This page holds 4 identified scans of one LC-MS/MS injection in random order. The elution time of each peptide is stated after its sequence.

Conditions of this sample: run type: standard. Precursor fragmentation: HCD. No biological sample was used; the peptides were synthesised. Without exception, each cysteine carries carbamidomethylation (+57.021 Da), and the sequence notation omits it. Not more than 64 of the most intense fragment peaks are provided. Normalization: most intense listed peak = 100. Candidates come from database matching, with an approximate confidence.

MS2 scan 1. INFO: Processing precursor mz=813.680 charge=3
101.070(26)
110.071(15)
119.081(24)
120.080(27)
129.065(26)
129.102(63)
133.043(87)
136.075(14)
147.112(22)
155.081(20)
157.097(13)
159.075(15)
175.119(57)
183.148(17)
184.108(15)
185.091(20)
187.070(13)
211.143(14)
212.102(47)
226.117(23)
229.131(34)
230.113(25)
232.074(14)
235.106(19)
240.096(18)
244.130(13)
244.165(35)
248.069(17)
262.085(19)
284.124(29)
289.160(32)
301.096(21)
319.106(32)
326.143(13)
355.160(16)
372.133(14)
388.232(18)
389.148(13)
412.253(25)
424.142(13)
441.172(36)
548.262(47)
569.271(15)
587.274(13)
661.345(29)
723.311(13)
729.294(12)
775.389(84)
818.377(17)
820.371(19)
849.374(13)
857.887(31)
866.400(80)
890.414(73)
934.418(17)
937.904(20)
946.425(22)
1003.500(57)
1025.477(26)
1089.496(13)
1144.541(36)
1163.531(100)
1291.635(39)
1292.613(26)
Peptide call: GATCSACPNNDKCLDNLCVNR
Est. probability: 99%
Explained peaks:
101.070 a2+
129.065 b2+
133.043 imm. C(cam)
159.075 int SA
175.119 y1+
212.102 b3-H2O+
230.113 b3+
232.074 int AC
244.130 int DK
248.069 int CS
262.085 int TC
289.160 y2+
301.096 int CSA-H2O
319.106 int CSA
326.143 int PNN
372.133 b4-H2O+
388.232 y3+
389.148 int CLD
441.172 int PNND
548.262 y4+
569.271 int PNNDK
661.345 y5+
775.389 y6+
857.887 y14-NH3++
866.400 y14++
890.414 y7+
937.904 y15-NH3++
946.425 y15++
1003.500 y8+
1163.531 y9+
1291.635 y10+
Elution time: 26.8 minutes

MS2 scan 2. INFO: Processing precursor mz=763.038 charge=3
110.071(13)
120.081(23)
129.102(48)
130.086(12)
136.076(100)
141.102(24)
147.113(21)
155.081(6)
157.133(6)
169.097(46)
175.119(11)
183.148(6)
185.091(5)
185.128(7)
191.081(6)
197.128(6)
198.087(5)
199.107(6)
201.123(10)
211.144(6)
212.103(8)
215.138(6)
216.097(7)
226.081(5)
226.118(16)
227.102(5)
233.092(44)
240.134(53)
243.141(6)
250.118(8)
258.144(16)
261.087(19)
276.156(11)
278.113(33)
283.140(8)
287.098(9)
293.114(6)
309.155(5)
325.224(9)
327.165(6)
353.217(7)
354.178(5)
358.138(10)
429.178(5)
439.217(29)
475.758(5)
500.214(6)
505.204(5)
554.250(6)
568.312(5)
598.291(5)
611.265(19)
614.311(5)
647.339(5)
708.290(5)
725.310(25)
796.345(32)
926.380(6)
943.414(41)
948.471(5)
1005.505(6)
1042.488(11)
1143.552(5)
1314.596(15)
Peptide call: YNPAALTNKGNTVFANGDYEK
Est. probability: 99%
Explained peaks:
120.081 imm. F
129.102 y1-H2O+
130.086 y1-NH3+
136.076 imm. Y
141.102 int PA-CO
147.113 y1+
157.133 int AL-CO
169.097 int PA
185.128 int AL
197.128 int LT-H2O
198.087 int TN-H2O
201.123 int TV
212.103 int NP
215.138 int LT
216.097 int TN
240.134 int PAA
250.118 a2+
258.144 y2-H2O+
261.087 b2-NH3+
276.156 y2+
278.113 b2+
283.140 int NPA
287.098 int NGD
293.114 int YE
353.217 int PAAL
354.178 int NPAA
358.138 b3-NH3+
429.178 b4-NH3+
439.217 y3+
500.214 b5-NH3+
554.250 y4+
568.312 int PAALTN
611.265 y5+
614.311 b12-H2O++
708.290 y6-NH3+
725.310 y6+
796.345 y7+
926.380 y8-NH3+
943.414 y8+
948.471 y18-NH3++
1005.505 y19++
1042.488 y9+
1314.596 y12+
Elution time: 32.5 minutes

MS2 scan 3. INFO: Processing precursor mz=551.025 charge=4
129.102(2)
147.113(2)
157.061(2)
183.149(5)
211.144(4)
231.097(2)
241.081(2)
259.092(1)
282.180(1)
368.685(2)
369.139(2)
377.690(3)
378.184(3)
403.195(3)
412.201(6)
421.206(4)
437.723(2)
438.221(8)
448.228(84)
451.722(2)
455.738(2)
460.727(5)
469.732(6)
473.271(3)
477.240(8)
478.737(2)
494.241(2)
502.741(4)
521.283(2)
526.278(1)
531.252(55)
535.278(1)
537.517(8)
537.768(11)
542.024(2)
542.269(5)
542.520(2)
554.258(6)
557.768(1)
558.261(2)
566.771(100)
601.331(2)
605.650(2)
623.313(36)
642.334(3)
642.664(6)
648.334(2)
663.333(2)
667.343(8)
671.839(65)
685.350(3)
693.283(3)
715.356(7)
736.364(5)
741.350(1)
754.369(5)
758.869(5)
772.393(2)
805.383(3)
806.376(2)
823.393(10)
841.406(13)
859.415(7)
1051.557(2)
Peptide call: EEQKGLSSPLAGEGRAGGNSEK
Est. probability: 99%
Explained peaks:
129.102 y1-H2O+
147.113 y1+
183.149 int PL-CO
211.144 int PL
231.097 a2+
241.081 b2-H2O+
259.092 b2+
282.180 int PLA
369.139 b3-H2O+
377.690 b7-H2O++
378.184 y12+++
421.206 b8-H2O++
438.221 y9++
448.228 y14+++
469.732 b9-H2O++
478.737 b9++
502.741 y10++
526.278 b10-H2O++
531.252 y11++
535.278 b10++
554.258 b5-H2O+
557.768 y12-H2O++
558.261 y12-NH3++
566.771 y12++
605.650 y19+++
623.313 y13++
648.334 y20+++
667.343 b6-H2O+
671.839 y14++
685.350 b6+
715.356 y15++
754.369 b7-H2O+
758.869 y16++
841.406 b8-H2O+
859.415 b8+
Elution time: 21.0 minutes

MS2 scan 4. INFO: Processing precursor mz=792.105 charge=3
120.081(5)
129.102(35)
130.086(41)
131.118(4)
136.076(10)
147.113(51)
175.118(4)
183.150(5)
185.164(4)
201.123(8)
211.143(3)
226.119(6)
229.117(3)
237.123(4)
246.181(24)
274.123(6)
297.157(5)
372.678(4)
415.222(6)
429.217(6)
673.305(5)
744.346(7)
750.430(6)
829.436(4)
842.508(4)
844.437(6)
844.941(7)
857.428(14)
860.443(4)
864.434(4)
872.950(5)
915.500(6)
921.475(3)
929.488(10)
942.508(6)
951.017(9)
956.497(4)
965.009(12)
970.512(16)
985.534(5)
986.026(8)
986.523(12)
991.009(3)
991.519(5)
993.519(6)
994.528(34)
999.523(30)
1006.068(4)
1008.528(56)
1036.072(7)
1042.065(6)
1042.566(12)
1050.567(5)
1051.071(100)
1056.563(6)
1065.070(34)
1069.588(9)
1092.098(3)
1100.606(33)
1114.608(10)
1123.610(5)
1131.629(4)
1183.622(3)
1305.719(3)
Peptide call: LCQDRALLVNNAYRGLASLVK
Est. probability: 99%
Explained peaks:
129.102 y1-H2O+
130.086 y1-NH3+
136.076 imm. Y
147.113 y1+
201.123 int SL
246.181 y2+
274.123 b2+
372.678 b6++
429.217 b7++
673.305 b5+
744.346 b6+
750.430 y14-H2O++
829.436 a7+
842.508 y16-H2O++
844.437 b14++
844.941 b14++ 13C
857.428 b7+
864.434 b15-NH3++
872.950 b15++
929.488 b16++
956.497 b17-NH3++
965.009 b17++
970.512 b8+
999.523 b18-H2O++
1008.528 b18++
1042.566 y19-NH3++
1056.563 b19-NH3++
1065.070 b19++
1069.588 b9+
1114.608 b20++
1183.622 b10+
1305.719 y12+
Elution time: 44.7 minutes